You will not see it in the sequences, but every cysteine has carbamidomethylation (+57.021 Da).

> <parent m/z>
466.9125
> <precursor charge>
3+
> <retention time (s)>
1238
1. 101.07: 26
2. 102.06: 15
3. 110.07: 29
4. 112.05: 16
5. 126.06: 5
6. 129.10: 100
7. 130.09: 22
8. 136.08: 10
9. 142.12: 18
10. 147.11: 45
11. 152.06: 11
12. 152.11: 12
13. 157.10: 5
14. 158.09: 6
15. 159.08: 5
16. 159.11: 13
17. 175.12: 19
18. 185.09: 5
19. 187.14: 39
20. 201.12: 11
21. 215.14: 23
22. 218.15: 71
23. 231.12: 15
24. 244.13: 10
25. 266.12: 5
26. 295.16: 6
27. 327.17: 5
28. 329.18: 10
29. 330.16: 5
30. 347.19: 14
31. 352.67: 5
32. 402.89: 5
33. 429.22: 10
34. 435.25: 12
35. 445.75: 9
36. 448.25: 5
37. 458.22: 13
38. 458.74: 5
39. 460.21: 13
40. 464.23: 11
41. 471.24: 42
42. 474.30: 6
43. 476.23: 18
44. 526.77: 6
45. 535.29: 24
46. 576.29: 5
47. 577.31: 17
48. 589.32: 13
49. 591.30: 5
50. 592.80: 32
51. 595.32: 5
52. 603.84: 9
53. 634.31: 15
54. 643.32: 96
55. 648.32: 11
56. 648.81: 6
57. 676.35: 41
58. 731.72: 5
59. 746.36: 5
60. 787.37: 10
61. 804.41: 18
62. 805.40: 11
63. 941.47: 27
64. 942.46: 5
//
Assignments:
* 129.10 = y(1)-H2O
* 643.32 = y(11) 2+
* 218.15 = y(2)
* 147.11 = y(1)
* 471.24 = y(8) 2+
* 676.35 = y(6)
* 187.14 = a(2)
* 592.80 = y(10) 2+
* 110.07 = Imm-H
* 941.47 = y(8)
* 101.07 = Imm-Q
* 535.29 = y(9) 2+
* 215.14 = b(2)
* 130.09 = y(1)-NH3
* 476.23 = y(4)
* 804.41 = y(7)
* 577.31 = b(5)-H2O
* 634.31 = y(11)-H2O 2+
* 102.06 = Imm-E
* 347.19 = y(3)
* 589.32 = y(5)
* 458.22 = y(4)-H2O
* 201.12 = y(2)-NH3
* 329.18 = y(3)-H2O
* 429.22 = y(11) 3+
* 244.13 = internal DK
* 526.77 = b(9) 2+
* 266.12 = internal HQ
* 595.32 = b(5)
* 330.16 = b(3)
ID: LTDKHQSIEEAK
Match probability: 0.99
Mass error: +0.4 ppm
Intensity explained: 73%
Protein's organism: Homo sapiens
Order not shown by the fragments: none

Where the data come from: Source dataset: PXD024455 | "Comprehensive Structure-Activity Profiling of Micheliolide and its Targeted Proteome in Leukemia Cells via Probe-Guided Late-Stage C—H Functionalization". Derived from Homo sapiens. Digestion enzyme: trypsin. Acquisition details: instrument Q Exactive Plus, fragmentation HCD.